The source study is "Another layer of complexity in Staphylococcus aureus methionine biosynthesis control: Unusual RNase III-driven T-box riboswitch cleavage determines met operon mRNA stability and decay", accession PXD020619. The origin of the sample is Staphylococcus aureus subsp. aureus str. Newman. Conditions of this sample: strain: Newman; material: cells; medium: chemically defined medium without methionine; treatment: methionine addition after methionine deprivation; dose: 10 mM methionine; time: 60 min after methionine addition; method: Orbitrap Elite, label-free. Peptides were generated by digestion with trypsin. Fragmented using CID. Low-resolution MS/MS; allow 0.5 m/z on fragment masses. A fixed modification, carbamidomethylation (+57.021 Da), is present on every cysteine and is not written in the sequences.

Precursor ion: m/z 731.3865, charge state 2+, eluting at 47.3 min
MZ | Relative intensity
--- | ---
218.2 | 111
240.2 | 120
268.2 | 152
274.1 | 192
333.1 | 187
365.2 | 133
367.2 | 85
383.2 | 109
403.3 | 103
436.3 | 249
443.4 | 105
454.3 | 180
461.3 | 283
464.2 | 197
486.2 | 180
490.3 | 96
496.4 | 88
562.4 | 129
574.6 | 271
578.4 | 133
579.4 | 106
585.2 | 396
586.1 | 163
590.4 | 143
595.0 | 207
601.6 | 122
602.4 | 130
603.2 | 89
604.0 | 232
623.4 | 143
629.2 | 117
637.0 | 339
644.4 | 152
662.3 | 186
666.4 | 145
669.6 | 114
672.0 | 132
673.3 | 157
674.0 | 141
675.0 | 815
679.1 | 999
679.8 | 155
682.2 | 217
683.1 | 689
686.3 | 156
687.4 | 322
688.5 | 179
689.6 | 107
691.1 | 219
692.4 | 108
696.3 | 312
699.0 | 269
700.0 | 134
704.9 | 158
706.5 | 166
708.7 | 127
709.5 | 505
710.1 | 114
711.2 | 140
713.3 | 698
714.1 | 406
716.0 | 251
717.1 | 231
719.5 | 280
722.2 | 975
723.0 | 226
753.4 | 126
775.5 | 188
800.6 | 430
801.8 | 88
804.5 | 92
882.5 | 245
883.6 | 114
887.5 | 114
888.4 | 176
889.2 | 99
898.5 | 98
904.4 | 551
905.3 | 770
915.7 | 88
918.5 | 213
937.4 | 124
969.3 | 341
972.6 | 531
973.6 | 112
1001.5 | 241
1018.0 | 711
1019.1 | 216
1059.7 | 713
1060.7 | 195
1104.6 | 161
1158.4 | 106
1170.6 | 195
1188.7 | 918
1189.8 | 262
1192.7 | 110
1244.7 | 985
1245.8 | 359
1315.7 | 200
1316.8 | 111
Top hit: LCESGDIIIKDAK (near certain, 99%)
Mods: only the fixed ones
Theoretical neutral mass: 1460.7545 Da
Intensity explained: 39%
Bonds covered: 12 of 12
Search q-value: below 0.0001
Species: Staphylococcus aureus
Measured neutral mass: 1460.758 Da
Residues the ladder does not order: none
Peaks accounted for: 1244.7 b11, 722.2 prec-H2O++, 1188.7 y11, 675.0 y12++, 1059.7 y10, 972.6 y9, 800.6 y7, 1245.8 b11 isotope, 687.4 y6, 461.3 y4, 574.6 y5, 1189.8 y11 isotope, 1001.5 b9, 595.0 y11++, 1315.7 b12, 1060.7 y10 isotope, 274.1 b2, 775.5 b7, 333.1 y3, 662.3 b6, 688.5 y6 isotope, 888.4 b8, 644.4 b6-H2O, 973.6 y9 isotope, 218.2 y2, 1316.8 b12 isotope, 443.4 y4-H2O, 403.3 b3, 889.2 b8 isotope, 490.3 b4, 915.7 y8, 801.8 y7 isotope